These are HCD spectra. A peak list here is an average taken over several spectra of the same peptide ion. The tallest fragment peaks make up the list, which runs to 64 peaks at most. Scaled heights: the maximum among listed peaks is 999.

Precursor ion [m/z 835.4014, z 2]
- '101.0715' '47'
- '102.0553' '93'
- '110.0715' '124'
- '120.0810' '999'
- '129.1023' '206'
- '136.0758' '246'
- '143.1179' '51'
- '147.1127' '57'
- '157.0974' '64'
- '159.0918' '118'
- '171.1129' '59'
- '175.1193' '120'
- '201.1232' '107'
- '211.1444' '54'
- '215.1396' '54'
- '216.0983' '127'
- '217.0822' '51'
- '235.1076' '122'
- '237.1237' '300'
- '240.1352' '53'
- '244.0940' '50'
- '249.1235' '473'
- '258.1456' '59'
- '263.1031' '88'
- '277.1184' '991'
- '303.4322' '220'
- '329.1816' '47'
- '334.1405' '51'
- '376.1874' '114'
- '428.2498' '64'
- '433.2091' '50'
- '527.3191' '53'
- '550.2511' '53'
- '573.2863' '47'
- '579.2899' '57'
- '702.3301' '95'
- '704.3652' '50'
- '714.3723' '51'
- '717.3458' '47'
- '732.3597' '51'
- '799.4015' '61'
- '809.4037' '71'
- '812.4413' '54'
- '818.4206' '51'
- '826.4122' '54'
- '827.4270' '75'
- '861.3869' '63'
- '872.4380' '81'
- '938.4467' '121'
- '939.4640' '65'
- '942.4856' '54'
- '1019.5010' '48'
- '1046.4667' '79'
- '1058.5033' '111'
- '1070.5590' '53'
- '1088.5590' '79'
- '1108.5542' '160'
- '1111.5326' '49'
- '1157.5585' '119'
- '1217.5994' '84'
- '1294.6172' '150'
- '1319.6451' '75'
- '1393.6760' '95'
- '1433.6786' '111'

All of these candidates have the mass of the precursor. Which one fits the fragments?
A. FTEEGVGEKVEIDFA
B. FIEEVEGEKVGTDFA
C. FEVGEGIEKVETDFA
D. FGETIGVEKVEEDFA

Option C: FEVGEGIEKVETDFA. b and y ion matches: 4 for A, 4 for B, 14 for C and 5 for D.

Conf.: 0.99
What each peak is:
  237.1237 y2
  809.4037 y7
  938.4467 y8
  1108.5542 y10
  1294.6172 y12
  1393.6760 y13
  277.1184 b2
  376.1874 b3
  433.2091 b4
  732.3597 b7
  1088.5590 b10
  1217.5994 b11
  1433.6786 b13
  717.3458 b13(2+)
  334.1405 y3-H2O
  1070.5590 b10-H2O
  249.1235 a2
  704.3652 a7
  129.1023 int VG-CO
  143.1179 int GI-CO
  157.0974 int VG
  171.1129 int GI
  217.0822 int TD
  235.1076 int DF-CO
  240.1352 int EK-H2O
  244.0940 int GEG
  258.1456 int EK
  263.1031 int DF
  428.2498 int GIEK
  102.0553 Imm-E
  120.0810 Imm-F
  939.4640 y8 13C